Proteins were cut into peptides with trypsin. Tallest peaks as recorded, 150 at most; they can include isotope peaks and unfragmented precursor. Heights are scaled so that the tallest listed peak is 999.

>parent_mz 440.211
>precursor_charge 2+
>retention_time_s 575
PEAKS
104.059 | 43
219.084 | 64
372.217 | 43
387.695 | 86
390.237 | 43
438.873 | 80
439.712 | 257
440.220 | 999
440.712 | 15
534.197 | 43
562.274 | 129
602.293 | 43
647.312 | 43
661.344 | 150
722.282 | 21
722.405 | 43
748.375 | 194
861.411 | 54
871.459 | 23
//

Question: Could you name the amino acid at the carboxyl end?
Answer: K, lysine.

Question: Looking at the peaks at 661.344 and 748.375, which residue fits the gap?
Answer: The residue mass of serine (S) is 87.032, which matches the gap of 87.031.

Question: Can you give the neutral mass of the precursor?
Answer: It comes to 878.407 Da, via (m/z − 1.00728) × 2.

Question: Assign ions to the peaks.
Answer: 390.237 -> y3 +KDK; 562.274 -> y5 +GD; 661.344 -> y6 +V; 748.375 -> y7 +S; 219.084 -> b2 +MS; 372.217 -> y3-18

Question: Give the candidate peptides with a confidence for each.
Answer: MSVGDKDK
Estimated probability: 95%

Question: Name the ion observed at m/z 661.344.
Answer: What appears at m/z 661.344 is y6, namely the last 6 residues (VGDKDK), charge 1+.

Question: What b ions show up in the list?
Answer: b2.

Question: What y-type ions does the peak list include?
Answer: y3, y5, y6 and y7.

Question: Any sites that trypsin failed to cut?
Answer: 1, on the C-terminal side of K6.